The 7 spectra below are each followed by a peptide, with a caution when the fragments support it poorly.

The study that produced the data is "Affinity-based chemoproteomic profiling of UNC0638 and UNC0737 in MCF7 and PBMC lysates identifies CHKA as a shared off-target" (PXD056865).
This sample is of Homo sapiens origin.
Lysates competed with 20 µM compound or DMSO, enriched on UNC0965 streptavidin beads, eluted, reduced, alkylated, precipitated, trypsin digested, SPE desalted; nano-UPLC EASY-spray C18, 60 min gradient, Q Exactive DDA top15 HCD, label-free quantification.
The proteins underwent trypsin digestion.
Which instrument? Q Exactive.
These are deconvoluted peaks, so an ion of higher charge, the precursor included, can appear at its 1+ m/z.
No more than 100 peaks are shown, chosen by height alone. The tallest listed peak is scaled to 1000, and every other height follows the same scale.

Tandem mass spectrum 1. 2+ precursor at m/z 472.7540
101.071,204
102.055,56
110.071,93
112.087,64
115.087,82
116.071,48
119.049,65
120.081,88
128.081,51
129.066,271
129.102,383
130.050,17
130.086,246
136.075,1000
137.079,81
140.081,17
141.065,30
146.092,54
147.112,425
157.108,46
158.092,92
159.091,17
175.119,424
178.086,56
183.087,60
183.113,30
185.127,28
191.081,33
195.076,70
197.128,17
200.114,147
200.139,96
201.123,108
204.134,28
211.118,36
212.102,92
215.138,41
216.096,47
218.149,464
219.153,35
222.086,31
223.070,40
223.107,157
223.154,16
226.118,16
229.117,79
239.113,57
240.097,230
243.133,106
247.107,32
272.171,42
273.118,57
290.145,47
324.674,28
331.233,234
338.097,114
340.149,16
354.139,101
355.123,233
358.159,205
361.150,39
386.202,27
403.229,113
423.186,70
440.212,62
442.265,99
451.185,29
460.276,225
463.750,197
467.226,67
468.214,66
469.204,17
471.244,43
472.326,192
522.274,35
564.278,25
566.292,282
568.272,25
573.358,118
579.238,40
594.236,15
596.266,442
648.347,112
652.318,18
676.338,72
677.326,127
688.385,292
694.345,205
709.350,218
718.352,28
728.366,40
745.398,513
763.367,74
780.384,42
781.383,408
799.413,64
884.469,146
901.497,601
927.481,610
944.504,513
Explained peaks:
- y1, 147.112
- y2, 218.149
- y3, 331.233
- y4, 460.276
- y5, 573.358
- y6, 688.385
- y1-H2O, 129.102
- y1-NH3, 130.086
- y2-H2O, 200.139
- y2-NH3, 201.123
- y4-H2O, 442.265
- y7-NH3, 799.413
- b2-H2O, 239.113
- b2-NH3, 240.097
- b3-H2O, 354.139
- b3-NH3, 355.123
- b4-H2O, 467.226
- b5-H2O, 596.266
- b6-H2O, 709.350
- b7-H2O, 780.384
- a1, 101.071
- precursor-H2O++, 463.750
- precursor, 944.504
- internal DLE-H2O, 340.149
- internal DLE, 358.159
- internal DLEI, 471.244
- imm. E, 102.055
- y2 M+1, 219.153
Peptide matches:
- QQDLEIAK - very strong, 98%
Mods: none
Intensity explained: 40%
Observed mass: 943.493 Da

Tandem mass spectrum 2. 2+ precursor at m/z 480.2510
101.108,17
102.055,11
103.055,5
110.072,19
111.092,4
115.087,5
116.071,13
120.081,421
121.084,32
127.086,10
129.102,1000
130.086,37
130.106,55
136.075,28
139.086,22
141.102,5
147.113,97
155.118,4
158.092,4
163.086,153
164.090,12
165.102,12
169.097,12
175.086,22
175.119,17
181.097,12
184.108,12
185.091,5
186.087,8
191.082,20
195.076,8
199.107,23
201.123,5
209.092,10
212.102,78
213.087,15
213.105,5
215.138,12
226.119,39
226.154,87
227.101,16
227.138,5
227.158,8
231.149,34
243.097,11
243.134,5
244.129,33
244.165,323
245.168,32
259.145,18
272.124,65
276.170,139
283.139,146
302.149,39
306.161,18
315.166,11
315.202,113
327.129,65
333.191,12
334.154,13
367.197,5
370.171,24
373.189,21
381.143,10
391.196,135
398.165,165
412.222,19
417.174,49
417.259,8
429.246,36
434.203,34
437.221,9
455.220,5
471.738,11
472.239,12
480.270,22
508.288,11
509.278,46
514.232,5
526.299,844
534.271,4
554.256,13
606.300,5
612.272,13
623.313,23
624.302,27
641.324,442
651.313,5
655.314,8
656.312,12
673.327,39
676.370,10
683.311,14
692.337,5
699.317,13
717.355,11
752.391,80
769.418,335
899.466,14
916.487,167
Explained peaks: no assignments
Peptide matches: unassigned
Observed mass: 958.487 Da

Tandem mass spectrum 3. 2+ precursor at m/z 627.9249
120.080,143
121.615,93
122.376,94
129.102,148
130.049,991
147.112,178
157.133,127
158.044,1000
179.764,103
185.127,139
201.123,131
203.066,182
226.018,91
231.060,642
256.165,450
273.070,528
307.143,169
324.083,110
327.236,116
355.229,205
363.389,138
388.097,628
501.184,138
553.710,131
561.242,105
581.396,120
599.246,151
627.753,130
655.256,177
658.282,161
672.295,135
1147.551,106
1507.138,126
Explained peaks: no assignments
Peptide matches: no peptide assigned
Observed mass: 1253.835 Da

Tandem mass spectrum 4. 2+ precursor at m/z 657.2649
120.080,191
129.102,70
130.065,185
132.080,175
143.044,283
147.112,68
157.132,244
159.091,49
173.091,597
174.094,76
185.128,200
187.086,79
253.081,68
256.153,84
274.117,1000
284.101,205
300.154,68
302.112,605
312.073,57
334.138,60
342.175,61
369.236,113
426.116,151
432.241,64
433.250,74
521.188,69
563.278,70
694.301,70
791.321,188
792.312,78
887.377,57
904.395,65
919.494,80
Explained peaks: no assignments
Peptide matches: no peptide assigned
Observed mass: 1312.515 Da

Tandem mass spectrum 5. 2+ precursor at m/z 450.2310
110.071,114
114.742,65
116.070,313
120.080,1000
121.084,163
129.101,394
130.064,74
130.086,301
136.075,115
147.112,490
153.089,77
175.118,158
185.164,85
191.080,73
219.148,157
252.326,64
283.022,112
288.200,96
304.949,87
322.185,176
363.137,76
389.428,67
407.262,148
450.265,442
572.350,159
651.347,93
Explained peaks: no assignments
Peptide matches: none found
Observed mass: 898.447 Da

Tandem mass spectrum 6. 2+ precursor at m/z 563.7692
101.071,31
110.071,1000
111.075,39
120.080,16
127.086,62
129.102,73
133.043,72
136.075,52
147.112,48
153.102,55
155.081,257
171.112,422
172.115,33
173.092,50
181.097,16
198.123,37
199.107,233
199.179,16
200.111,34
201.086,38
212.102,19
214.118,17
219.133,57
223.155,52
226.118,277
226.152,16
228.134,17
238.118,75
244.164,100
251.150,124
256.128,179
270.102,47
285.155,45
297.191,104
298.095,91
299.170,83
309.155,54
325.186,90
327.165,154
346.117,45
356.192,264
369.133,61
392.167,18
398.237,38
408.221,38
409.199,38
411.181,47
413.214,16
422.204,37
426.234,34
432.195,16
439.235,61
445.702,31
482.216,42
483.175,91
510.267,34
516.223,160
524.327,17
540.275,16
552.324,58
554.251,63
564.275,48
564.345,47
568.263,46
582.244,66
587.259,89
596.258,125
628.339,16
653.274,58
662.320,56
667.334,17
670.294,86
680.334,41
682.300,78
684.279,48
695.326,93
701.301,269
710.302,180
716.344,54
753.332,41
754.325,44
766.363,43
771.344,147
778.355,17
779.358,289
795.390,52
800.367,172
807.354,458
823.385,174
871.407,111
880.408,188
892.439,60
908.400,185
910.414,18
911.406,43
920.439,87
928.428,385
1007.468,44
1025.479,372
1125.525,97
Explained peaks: no assignments
Peptide matches: unknown
Observed mass: 1125.524 Da

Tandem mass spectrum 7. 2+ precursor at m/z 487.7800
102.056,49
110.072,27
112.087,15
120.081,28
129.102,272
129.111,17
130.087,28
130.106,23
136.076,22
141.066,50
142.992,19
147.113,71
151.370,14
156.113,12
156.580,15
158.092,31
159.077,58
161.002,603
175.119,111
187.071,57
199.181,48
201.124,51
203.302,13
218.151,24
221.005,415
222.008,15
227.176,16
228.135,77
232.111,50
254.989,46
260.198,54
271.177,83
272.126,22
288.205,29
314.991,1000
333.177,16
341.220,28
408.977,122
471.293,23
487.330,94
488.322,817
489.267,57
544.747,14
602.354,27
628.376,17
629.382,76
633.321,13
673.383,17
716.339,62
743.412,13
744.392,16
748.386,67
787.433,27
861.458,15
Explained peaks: no assignments
Peptide matches: none found
Observed mass: 973.545 Da